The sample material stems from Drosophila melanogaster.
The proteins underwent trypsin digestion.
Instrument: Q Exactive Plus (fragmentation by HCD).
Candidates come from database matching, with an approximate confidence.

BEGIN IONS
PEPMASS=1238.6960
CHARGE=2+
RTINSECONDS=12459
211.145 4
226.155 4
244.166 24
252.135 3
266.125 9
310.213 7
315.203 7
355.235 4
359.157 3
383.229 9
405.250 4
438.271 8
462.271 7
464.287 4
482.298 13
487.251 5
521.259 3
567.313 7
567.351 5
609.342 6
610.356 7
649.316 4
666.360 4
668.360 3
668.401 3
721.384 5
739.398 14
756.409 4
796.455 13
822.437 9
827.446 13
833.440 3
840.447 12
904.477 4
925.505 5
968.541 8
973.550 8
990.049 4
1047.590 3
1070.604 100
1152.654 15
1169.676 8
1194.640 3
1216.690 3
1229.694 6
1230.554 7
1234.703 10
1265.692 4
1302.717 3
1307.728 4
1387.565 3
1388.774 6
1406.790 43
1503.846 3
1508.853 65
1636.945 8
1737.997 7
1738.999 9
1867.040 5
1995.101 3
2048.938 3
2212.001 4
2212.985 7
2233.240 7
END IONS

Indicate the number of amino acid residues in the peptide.
Residue count: 23.

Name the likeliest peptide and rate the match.
ATPLVQETKPELVPPPIGFFAPK, probability 99%

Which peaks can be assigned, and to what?
int(PL) at 211.145, y(2)-H2O at 226.155, y(2) at 244.166, b(3)-H2O at 252.135, int(PLV) at 310.213, y(3) at 315.203, a(4) at 355.235, int(QET) at 359.157, b(4) at 383.229, int(PPPI) at 405.250, int(PLVQ) at 438.271, y(4) at 462.271, b(5)-H2O at 464.287, b(5) at 482.298, int(QETK) at 487.251, int(PLVQE) at 567.313, y(5) at 609.342, b(6) at 610.356, y(6) at 666.360, int(PLVQET) at 668.360, b(7)-H2O at 721.384, b(7) at 739.398, b(8)-H2O at 822.437, b(8) at 840.447, y(17)-NH3++ at 925.505, b(9) at 968.541, y(9) at 973.550, y(19)++ at 1047.590, y(10) at 1070.604, y(21)++ at 1152.654, y(11) at 1169.676, b(11) at 1194.640, precursor-H2O++ at 1229.694, b(12) at 1307.728, b(13)-H2O at 1388.774, b(13) at 1406.790, b(14) at 1503.846, y(14) at 1508.853, y(15) at 1636.945, y(16) at 1737.997, y(16) isotope at 1738.999, y(17) at 1867.040, y(18) at 1995.101, b(21) at 2233.240

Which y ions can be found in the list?
y2, y3, y4, y5, y6, y9, y10, y11, y14, y15, y16, y17, y18, y19 and y21.

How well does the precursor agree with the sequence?
Calculated m/z: 1238.6961; error: -0.1 ppm.

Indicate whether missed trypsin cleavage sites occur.
Count: 0.